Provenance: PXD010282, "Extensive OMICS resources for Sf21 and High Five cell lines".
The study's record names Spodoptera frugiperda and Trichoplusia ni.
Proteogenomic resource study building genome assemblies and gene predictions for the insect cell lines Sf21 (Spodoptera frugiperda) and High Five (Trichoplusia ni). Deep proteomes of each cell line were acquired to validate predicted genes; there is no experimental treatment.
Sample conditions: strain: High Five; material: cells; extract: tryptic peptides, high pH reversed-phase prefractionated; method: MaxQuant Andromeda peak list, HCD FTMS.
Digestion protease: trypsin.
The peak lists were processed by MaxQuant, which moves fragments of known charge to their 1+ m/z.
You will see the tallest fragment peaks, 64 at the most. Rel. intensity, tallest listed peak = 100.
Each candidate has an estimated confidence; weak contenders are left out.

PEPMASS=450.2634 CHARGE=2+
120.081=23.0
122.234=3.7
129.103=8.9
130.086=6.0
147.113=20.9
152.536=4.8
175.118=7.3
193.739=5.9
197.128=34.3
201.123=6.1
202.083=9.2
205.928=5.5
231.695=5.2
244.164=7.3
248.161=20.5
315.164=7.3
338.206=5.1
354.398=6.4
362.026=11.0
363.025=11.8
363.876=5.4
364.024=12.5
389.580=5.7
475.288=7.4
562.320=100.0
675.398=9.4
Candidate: [-17.0265]-QLLSNLTK, confident
Modified residues: cyclisation to pyroglutamate on the N-terminus
Elemental formula: C40H70N10O13
Calculated monoisotopic mass: 898.5124 Da
Precursor mass error: -0.2 ppm
Matched intensity: 67%
Cleavages seen: 5 of 7
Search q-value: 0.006
Observed mass: 898.512 Da
Order not shown by the fragments: Q1-L2, N5-L6
Annotation:
129.103: y1-18
130.086: y1-17
147.113: y1
197.128: a2
201.123: internal LS
202.083: internal SN
248.161: y2
315.164: internal LSN
338.206: b3
475.288: y4
562.320: y5
675.398: y6